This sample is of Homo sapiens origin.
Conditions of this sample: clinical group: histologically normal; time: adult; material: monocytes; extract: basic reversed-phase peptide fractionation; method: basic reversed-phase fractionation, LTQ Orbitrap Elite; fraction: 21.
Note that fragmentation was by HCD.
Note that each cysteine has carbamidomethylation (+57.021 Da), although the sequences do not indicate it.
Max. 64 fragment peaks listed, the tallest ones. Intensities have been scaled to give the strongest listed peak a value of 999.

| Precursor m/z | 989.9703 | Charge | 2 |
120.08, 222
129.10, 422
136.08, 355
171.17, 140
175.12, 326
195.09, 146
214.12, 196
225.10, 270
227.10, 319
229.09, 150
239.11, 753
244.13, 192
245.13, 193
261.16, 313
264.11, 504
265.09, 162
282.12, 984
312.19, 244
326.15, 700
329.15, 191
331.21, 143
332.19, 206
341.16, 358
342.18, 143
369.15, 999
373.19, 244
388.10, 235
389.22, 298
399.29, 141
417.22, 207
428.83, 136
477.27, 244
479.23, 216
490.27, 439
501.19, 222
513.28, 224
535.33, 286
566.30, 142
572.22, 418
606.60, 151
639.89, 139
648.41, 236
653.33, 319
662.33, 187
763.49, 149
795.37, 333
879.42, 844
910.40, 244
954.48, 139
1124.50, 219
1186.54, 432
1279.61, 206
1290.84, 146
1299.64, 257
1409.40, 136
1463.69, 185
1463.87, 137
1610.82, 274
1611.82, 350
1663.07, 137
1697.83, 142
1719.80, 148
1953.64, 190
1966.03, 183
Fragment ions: F immonium at 120.08; y1-H2O at 129.10; Y immonium at 136.08; y2-NH3 at 244.13; y2 at 261.16; b2-H2O at 264.11; b2 at 282.12; int(PLT) at 312.19; y3 at 332.19; a3 at 341.16; b3 at 369.15; y4 at 389.22; y5 at 490.27; y6 at 653.33; b6-H2O at 662.33; y8 at 879.42; y10 at 1186.54; y14 at 1610.82; y14 iso1 at 1611.82; y15 at 1697.83
Sequence: [Carbamyl]-THSPLTICFPEYTGANK, near certain
Theoretical neutral mass: 1977.9255 Da
Error: +0.3 ppm
Organism: Homo sapiens
Precursor neutral mass: 1977.926 Da
Order not fixed by the main ion series: T1-H2, P4-I7, C8-F9, P10-E11, N16-K17